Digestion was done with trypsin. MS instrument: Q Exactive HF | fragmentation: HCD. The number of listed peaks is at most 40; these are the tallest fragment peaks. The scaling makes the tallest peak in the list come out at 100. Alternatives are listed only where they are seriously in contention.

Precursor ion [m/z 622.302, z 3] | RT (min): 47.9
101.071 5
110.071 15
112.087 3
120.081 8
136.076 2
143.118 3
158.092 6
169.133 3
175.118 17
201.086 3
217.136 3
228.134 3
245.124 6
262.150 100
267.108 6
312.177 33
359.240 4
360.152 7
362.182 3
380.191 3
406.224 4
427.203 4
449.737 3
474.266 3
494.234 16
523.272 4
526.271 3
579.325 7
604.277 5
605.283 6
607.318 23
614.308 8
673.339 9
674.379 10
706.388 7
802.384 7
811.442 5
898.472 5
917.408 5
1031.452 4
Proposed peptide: HELNIVQNN(deam)EFVDHR
Confidence: 95%
Modifications: deamidation on N9
Elemental formula: C80H121N25O27
Calculated monoisotopic mass: 1863.8864 Da
Backbone bonds with an ion: 13 of 14
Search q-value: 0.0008
Order not fixed by the main ion series: H1-E2
Interpreted peaks: 101.07 is immonium Q; 110.07 is immonium H; 112.09 is immonium R-NH3; 120.08 is immonium F; 158.09 is y1-NH3; 175.12 is y1; 228.13 is internal LN; 267.11 is b2; 312.18 is y2; 362.18 is b3-H2O; 380.19 is b3; 427.20 is y3; 494.23 is b4; 526.27 is y4; 579.33 is a5; 607.32 is b5; 673.34 is y5; 706.39 is b6; 802.38 is y6; 917.41 is y7; 1031.45 is y8